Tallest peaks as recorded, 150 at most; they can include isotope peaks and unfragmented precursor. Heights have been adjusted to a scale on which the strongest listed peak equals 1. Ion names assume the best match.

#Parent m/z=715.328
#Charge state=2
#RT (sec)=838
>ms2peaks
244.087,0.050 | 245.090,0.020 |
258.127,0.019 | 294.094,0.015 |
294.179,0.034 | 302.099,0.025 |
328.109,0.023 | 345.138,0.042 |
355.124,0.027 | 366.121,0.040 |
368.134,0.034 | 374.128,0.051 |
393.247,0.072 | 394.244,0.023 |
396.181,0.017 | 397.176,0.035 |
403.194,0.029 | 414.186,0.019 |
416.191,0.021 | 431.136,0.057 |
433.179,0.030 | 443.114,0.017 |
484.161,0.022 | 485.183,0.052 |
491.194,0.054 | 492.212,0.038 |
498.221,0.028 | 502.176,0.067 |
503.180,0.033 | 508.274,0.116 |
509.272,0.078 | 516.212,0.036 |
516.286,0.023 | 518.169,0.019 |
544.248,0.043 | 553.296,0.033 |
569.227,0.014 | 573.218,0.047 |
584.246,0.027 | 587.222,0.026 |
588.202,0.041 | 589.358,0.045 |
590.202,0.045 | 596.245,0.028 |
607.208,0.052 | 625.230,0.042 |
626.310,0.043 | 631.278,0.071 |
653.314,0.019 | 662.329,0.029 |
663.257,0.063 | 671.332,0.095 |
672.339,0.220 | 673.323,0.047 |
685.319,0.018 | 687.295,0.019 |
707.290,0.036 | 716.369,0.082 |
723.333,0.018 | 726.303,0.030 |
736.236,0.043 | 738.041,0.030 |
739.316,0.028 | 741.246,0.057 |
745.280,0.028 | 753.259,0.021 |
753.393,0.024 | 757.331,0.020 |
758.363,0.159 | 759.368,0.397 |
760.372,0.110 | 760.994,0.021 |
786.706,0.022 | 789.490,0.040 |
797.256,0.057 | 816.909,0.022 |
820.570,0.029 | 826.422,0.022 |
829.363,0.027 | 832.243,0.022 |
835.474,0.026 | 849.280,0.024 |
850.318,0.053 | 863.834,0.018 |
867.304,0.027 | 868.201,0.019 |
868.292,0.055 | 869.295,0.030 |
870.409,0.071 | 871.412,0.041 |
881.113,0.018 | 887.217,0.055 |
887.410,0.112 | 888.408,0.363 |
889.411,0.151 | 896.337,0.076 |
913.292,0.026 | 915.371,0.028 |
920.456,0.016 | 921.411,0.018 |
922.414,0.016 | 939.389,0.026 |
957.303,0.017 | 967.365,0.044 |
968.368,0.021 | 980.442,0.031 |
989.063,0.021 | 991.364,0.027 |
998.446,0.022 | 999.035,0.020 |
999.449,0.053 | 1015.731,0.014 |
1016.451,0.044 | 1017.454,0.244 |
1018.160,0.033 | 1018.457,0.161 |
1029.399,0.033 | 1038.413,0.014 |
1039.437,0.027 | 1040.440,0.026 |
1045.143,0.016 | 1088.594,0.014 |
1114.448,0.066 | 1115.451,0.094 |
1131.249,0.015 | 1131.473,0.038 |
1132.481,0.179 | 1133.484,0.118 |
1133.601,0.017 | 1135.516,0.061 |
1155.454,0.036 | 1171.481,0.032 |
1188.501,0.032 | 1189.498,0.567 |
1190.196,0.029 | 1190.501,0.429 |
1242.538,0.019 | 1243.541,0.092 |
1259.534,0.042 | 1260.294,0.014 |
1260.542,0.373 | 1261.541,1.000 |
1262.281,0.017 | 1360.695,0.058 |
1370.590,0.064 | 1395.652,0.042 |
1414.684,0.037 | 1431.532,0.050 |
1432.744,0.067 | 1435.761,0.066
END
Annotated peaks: 294.179 (y2), 393.247 (y3), 396.181 (b5-H2O), 508.274 (y4), 671.332 (y5), 758.363 (y6), 887.410 (y7), 998.446 (y8-H2O), 1016.451 (y8), 1114.448 (y9-NH3), 1131.473 (y9), 1171.481 (y10-NH3), 1188.501 (y10), 1259.534 (y11)
Shortlist:
#1 AVAGDEESYDVFK [fairly confident, 90%]
Modified residues: none
Matched intensity: 9%
Backbone bonds with an ion: 10 of 12
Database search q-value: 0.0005
Source protein: Creatine kinase B-type (Ckb, Q04447)
Residues: 74-86
Taxon: Mus musculus
Observed mass: 1428.641 Da

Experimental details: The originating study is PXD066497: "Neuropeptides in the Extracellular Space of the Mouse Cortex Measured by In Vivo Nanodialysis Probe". Origin (species): Mus musculus. Take into account that no protease digestion was applied to these peptides. Measurements were performed with timsTOF Pro as the instrument.